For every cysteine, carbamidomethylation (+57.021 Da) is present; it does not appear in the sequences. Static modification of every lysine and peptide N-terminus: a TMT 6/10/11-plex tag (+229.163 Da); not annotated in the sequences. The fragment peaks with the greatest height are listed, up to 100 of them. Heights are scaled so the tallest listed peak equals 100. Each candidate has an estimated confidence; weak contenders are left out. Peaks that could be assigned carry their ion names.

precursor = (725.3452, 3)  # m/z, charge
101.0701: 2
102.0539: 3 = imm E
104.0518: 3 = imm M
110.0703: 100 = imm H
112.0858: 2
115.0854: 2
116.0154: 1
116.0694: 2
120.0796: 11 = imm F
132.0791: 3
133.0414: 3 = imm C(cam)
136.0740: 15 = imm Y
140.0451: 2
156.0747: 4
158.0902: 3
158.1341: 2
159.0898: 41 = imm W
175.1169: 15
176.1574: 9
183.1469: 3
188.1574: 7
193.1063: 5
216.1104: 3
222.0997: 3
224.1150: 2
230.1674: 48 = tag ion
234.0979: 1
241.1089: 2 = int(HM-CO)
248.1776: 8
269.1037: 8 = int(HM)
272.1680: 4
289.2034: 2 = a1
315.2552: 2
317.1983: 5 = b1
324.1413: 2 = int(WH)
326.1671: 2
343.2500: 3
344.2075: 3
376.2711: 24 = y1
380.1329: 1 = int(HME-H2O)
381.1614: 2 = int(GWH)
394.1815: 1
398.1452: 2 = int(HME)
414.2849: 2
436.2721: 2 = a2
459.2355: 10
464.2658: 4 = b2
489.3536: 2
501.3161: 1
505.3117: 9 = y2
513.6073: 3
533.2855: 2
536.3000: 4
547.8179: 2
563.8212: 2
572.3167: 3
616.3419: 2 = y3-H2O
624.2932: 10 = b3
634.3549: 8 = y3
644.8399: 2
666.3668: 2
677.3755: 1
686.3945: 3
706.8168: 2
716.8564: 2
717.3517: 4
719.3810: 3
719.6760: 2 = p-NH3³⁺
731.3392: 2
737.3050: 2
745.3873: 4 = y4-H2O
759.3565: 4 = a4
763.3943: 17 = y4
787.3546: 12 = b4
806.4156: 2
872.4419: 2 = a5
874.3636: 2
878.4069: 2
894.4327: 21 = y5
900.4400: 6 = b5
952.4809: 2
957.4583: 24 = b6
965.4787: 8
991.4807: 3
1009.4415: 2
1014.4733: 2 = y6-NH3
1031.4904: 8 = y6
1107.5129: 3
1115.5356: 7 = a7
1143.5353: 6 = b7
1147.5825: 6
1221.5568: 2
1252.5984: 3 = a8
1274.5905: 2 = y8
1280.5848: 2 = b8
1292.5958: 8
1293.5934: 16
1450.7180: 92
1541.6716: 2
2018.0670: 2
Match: SFCYLGWHMEEEK
Confidence in the match: very likely, 90%
Modifications: only the fixed ones; Theoretical neutral mass: 2173.0378 Da; Precursor mass error: -11.1 ppm; Share of listed intensity explained: 59%; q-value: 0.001; From protein: Calponin-homology (CH) domain-containing protein (NEMVEDRAFT_v1g197793, A7RIX2); Residues: 1429-1441; Species: Nematostella vectensis; Measured neutral mass: 2173.014 Da; Order taken from the database: none

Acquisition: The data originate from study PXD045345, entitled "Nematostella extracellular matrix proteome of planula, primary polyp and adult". The sample was sourced from Nematostella vectensis. Experimental condition: material: decellularized mesoglea (extracellular matrix). Peptides were produced with trypsin as the protease. For these measurements the instrument was Q Exactive.